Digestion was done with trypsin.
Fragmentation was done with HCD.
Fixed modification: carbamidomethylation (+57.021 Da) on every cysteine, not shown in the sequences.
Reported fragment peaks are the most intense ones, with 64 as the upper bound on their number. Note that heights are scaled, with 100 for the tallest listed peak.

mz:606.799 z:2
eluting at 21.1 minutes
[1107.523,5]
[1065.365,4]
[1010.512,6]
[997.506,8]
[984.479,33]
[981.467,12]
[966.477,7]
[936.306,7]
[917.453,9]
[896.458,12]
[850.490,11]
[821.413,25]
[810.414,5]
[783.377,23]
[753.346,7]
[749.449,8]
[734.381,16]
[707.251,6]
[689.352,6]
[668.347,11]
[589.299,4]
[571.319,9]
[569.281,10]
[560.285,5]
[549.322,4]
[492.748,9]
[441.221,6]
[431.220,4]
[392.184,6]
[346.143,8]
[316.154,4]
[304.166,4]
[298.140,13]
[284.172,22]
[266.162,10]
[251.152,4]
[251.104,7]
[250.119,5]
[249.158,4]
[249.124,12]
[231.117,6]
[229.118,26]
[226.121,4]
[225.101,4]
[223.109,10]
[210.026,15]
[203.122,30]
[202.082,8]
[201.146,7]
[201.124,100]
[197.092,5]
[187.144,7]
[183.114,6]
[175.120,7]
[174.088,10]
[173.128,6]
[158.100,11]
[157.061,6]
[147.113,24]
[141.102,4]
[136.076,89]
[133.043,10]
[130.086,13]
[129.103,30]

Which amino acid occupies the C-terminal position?
Residue: lysine (K).

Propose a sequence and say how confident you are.
DIYSYSSIHK
Posterior probability: 99%

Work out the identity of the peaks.
201.124 -> a2+ | 136.076 -> imm Y | 984.479 -> y8+ | 129.103 -> y1-H2O+ | 229.118 -> b2+ | 821.413 -> y7+ | 147.113 -> y1+ | 284.172 -> y2+ | 734.381 -> y6+ | 130.086 -> y1-NH3+ | 223.109 -> internal YS-CO | 266.162 -> y2-H2O+ | 492.748 -> y8++ | 571.319 -> y5+ | 966.477 -> y8-H2O+ | 251.104 -> internal YS | 392.184 -> b3+ | 251.152 -> internal IH

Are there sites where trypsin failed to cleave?
None.